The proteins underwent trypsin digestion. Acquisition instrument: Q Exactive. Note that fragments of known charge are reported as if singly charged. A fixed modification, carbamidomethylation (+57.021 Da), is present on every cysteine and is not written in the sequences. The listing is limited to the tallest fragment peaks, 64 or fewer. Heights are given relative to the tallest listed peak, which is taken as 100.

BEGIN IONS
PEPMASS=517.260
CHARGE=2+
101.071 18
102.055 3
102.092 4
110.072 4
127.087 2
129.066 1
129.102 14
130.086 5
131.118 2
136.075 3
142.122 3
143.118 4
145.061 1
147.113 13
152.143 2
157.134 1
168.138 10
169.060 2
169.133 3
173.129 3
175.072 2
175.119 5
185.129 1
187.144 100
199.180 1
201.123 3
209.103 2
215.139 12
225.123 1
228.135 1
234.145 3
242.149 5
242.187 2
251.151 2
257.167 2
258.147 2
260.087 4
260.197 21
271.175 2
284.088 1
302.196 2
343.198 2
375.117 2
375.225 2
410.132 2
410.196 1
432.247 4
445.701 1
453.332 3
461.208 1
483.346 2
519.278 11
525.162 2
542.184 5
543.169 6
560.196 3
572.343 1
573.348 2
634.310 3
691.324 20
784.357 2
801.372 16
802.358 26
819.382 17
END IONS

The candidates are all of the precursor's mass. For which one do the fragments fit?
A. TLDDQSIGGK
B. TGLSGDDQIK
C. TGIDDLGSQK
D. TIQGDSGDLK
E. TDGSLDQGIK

Answer: D
b and y ions with a match: 4 for A, 2 for B, 1 for C, 11 for D and 2 for E.

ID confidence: confident, 99%
Annotation: 187.144 a_2, 802.358 y_8-NH3, 260.197 y_2, 691.324 y_7, 101.071 Imm-Q, 819.382 y_8, 801.372 y_8-H2O, 129.102 y_1-H2O, 147.113 y_1, 215.139 b_2, 519.278 y_5, 242.149 internal-IQ, 130.086 y_1-NH3, 432.247 y_4, 260.087 internal-GDS, 634.310 y_6, 242.187 y_2-H2O, 375.117 internal-DSGD, 343.198 b_3, 375.225 y_3, 410.196 y_8^2, 145.061 internal-SG